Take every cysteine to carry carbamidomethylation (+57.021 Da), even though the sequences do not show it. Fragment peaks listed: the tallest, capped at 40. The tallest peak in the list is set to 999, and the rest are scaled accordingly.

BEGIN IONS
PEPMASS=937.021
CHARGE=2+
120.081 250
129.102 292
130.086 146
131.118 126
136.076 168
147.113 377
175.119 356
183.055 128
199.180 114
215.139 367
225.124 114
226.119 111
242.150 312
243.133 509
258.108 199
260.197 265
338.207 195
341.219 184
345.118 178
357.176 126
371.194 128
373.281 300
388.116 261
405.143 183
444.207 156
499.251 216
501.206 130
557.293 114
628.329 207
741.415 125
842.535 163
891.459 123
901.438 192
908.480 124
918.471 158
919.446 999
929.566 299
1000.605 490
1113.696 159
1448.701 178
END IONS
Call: ELLQEM(+15.99)IASGVEAIIIK (99%)
Calculated mass: 1872.0278 Da
Intensity explained: 45%
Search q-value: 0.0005
Order not fixed by the main ion series: E1-L2, L3-M6, G10-I14
Fragment ions: 129.10 [y(1)-H2O], 130.09 [y(1)-NH3], 147.11 [y(1)], 215.14 [a(2)], 225.12 [b(2)-H2O], 243.13 [b(2)], 260.20 [y(2)], 338.21 [b(3)-H2O], 357.18 [internal GVEA], 371.19 [internal LQE], 373.28 [y(3)], 405.14 [internal QEM(+15.99)], 842.54 [y(8)], 929.57 [y(9)], 1000.61 [y(10)], 1113.70 [y(11)]

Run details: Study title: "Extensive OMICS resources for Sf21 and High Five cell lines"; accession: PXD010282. Organisms in this study: Spodoptera frugiperda and Trichoplusia ni. Recorded for this sample: strain: Sf21; material: cells; extract: tryptic peptides, high pH reversed-phase prefractionated; method: MaxQuant Andromeda peak list, HCD FTMS. Peptides were generated by digestion with trypsin. Multiply charged fragments may be listed at their singly charged m/z, since the data were charge-deconvoluted.